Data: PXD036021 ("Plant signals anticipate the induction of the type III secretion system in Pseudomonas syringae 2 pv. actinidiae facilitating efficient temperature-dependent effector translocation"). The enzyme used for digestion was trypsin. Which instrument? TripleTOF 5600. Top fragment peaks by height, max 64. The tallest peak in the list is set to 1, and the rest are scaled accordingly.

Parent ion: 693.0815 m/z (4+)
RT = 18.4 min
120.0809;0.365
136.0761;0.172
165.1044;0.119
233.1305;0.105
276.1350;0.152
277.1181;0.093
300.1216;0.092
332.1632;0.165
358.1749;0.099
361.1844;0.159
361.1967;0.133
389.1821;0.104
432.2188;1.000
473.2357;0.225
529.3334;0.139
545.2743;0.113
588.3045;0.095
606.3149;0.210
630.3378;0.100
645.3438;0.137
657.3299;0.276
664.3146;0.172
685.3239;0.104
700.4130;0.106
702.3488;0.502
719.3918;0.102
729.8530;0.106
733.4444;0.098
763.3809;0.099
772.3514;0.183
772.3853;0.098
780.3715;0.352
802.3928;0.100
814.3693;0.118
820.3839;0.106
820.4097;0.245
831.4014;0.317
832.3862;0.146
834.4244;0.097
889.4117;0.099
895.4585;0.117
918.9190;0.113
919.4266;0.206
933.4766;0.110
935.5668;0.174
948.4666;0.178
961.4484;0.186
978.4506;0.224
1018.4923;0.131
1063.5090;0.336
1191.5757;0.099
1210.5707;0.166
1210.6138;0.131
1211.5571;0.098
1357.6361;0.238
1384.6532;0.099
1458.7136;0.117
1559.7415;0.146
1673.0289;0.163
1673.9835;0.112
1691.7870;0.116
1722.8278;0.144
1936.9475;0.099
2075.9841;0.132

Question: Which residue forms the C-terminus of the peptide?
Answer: Lysine, K.

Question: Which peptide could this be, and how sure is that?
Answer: FQPYAGVGINYTTFFDNDLTSDRK
Confidence in the match: confident

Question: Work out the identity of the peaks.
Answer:
ion	m/z
Imm-F	120.0809
Imm-Y	136.0761
b(2)	276.1350
internal-PYA	332.1632
internal-QPY	389.1821
internal-PYAGVG	545.2743
y(5)-H2O	588.3045
y(5)	606.3149
b(6)	664.3146
y(6)	719.3918
y(12)++	729.8530
b(7)	763.3809
y(13)++	780.3715
b(8)-H2O	802.3928
b(8)	820.4097
y(7)	834.4244
y(15)++	918.9190
y(15)++ isotope	919.4266
b(9)	933.4766
y(8)	948.4666
y(9)	1063.5090
b(11)	1210.5707
y(11)	1357.6361
y(12)	1458.7136
b(14)	1559.7415
y(14)	1722.8278

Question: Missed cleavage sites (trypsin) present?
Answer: Total missed: 1 (after R23).

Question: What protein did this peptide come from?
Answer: Outer membrane beta-barrel protein (YA0595_03605, A0AAW4DSW7), residues 129 to 152.